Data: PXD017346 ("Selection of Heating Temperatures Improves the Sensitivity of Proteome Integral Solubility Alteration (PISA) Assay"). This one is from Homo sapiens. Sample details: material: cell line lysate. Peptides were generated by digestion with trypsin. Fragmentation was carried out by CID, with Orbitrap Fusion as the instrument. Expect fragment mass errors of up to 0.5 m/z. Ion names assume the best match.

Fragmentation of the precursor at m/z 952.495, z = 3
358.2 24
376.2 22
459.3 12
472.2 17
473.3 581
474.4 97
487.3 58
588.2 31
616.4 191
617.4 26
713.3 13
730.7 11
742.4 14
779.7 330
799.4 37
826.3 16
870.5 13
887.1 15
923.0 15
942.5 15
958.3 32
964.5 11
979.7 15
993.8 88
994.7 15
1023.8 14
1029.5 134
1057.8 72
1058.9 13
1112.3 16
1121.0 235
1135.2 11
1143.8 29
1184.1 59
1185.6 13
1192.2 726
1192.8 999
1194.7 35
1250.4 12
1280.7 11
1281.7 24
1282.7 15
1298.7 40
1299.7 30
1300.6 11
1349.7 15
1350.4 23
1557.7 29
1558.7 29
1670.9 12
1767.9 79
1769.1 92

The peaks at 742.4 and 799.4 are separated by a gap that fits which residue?
For a gap of 57.0, the match is glycine (G), with residue mass 57.0.

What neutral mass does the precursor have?
M = (m/z − 1.00728) × 3 = 2854.463 Da.

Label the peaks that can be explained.
376.2 y1 +K[TMT6plex], 473.3 y2 +P, 742.4 y5 +PGD, 799.4 y6 +G, 870.5 y7 +A, 1298.7 y12, 1121.0 y21^2+, 487.3 b2 +[TMT6plex]-QE, 616.4 b3 +E, 713.3 b4 +P, 964.5 b7 +PPG, 1557.7 b12, 779.7 b12^2+, 958.3 b16^2+, 993.8 b17^2+ +A, 1057.8 b19^2+ +AG, 1192.2 b22^2+ +PGD, 1281.7 y12-17, 474.4 y2 isotope, 617.4 b3 isotope, 1282.7 y12-17 isotope, 1299.7 y12 isotope, 1558.7 b12 isotope

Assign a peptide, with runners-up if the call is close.
1. [TMT6plex]-QEEPPPGPQRPDQSAAAAGPGDPK[TMT6plex], confident